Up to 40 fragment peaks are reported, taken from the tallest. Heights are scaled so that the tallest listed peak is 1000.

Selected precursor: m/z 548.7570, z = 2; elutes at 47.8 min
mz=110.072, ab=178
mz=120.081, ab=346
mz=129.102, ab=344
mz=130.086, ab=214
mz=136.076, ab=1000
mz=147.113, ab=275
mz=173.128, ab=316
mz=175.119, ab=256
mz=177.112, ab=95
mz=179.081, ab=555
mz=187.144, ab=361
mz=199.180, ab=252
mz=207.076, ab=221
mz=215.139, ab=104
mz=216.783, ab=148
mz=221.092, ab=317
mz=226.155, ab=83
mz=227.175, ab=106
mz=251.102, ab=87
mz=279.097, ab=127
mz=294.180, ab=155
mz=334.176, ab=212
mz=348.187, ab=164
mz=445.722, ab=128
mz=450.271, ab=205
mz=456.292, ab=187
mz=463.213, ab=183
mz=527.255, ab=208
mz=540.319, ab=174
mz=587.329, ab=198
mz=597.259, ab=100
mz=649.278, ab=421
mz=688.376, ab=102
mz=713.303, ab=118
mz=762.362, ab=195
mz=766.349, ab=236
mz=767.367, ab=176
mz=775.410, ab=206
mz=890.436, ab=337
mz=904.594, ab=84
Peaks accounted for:
* 147.113 = y1
* 294.180 = y2
* 450.271 = y4
* 587.329 = y5
* 688.376 = y6
* 775.410 = y7
* 890.436 = y8
* 445.722 = y8++
* 207.076 = b1
* 129.102 = y1-H2O
* 130.086 = y1-NH3
* 179.081 = a1
* 110.072 = imm(H)
* 120.081 = imm(F)
* 136.076 = imm(Y)
Peptide matches: {"[Carbamyl]-YDSTHGVFK": "90%"}
Formula: C49H69N13O16 | Share of listed intensity explained: 49% | Precursor neutral mass: 1095.499 Da

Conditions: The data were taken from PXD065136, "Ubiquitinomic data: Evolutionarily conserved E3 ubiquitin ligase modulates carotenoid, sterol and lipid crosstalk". Taxonomy: Phaffia rhodozyma. Experimental condition: strain: CBS 6938; material: cells; time: 12 h culture; extract: K-ε-GG ubiquitin remnant peptide enrichment. The enzyme used for digestion was trypsin. Run on Q Exactive HF-X, fragmented with HCD.